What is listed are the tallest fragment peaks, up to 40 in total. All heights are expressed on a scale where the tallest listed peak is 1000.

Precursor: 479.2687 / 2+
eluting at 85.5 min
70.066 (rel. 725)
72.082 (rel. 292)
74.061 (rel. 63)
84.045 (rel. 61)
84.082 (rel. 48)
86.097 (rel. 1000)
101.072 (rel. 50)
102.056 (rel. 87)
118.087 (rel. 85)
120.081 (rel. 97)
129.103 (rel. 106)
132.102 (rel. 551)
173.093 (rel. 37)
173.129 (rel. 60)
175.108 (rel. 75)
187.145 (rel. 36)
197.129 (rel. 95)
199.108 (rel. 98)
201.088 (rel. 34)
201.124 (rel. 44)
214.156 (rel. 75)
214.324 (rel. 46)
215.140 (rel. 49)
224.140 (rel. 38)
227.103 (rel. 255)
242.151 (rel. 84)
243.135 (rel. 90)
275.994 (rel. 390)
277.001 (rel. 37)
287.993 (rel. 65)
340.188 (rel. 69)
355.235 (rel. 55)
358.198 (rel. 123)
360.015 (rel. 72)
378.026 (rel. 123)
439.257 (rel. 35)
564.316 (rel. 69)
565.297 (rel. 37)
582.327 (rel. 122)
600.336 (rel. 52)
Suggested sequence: QLLTGSPEL
ID confidence: 98%
Mods: none
Chemical formula: C42H72N10O15
Calculated monoisotopic mass: 956.5179 Da
Explained intensity: 69%
Protein: m7GpppX diphosphatase (DCPS, Q96C86)
Species: Homo sapiens
Measured neutral mass: 956.523 Da
Explained peaks: 70.066 is P immonium; 74.061 is T immonium; 84.045 is E-H2O immonium; 86.097 is L/I immonium; 101.072 is a1+; 102.056 is E immonium; 132.102 is y1+; 187.145 is internal-LT-CO; 197.129 is internal-LT-H2O; 199.108 is internal-PE-CO; 214.156 is a2+; 215.140 is internal-LT; 224.140 is b2-H2O+; 227.103 is internal-PE; 242.151 is b2+; 243.135 is y2-H2O+; 340.188 is y3-H2O+; 355.235 is b3+; 358.198 is y3+; 439.257 is b4-NH3+; 582.327 is b6-H2O+; 600.336 is b6+

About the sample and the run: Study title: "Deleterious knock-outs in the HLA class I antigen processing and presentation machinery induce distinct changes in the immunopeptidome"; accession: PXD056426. The sample under study is from Homo sapiens. Conditions of this sample: strain: HAP1; material: cultured cells; extract: HLA class I immunopeptides (W6/32 immunoprecipitation). Protease: none. Acquired on Q Exactive HF with HCD.